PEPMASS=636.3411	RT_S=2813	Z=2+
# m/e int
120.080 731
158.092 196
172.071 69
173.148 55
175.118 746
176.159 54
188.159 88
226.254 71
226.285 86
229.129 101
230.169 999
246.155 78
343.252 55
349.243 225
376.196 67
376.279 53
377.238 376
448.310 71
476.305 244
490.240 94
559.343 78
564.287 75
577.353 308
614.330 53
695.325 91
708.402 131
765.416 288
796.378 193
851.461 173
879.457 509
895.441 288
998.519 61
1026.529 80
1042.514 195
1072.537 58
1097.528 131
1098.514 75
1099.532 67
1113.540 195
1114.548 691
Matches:
1. [+229.1629]-FVTMGNFAR | 99%
Modifications: a TMT 6/10/11-plex tag on the N-terminus
Molecular formula: C55[13C]4H91N14[15N]O14S
Monoisotopic mass: 1270.6695 Da
Mass error: -1.5 ppm
Explained intensity: 74%
Backbone bonds with an ion: 8 of 8
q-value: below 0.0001
Protein match: Dynein axonemal assembly factor 10 (DNAAF10, Q96MX6)
Residues: 33-41
Neutral mass: 1270.668 Da
Residues whose order the peaks leave open: none
Annotated peaks:
  120.080 Imm-F
  158.092 y1-NH3
  172.071 internal-GN
  175.118 y1
  229.129 y2-NH3
  230.169 tag ion
  246.155 y2
  349.243 a1
  376.196 y3-NH3
  377.238 b1
  448.310 a2
  476.305 b2
  490.240 y4-NH3
  559.343 b3-H2O
  564.287 y5
  577.353 b3
  695.325 y6
  765.416 b5
  796.378 y7
  851.461 a6
  879.457 b6
  895.441 y8
  1026.529 b7

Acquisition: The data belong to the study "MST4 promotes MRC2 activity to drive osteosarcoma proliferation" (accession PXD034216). Taxon: Homo sapiens. Recorded for this sample: strain: SaOS-2; material: osteosarcoma cells; tmt mix: MST4 overexpression and empty vector control, three replicates each. The protease here was trypsin. Instrument and fragmentation method: Orbitrap Fusion, HCD.